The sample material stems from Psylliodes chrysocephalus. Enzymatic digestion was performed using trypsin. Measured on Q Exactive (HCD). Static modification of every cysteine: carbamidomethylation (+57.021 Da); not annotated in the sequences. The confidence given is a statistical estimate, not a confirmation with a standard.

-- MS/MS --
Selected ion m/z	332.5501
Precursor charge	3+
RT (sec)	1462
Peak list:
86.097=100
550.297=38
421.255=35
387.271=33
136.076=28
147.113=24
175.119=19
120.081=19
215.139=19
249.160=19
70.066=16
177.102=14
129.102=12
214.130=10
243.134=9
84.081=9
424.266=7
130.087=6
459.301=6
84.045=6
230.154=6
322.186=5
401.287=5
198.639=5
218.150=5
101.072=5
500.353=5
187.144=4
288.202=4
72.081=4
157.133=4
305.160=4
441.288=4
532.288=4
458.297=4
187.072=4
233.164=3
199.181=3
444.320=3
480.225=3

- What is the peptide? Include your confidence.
  RGPIQLLAK 99%

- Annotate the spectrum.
  y1 at 147.11, y2 at 218.15, y4 at 444.32, b2 at 214.13, b4 at 424.27, y1-H2O at 129.10, y1-NH3 at 130.09, immonium P at 70.07, immonium Q-NH3 at 84.05, immonium K-NH3 at 84.08, immonium L/I at 86.10, immonium Q at 101.07

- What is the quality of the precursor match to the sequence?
  The deviation from the calculated m/z of 332.5502 is -0.3 ppm.

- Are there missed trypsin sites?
  1, located after R1.

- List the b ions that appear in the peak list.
  b2 and b4.

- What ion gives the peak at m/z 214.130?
  m/z 214.130, ion b2, the first 2 residues (RG), charge 1+.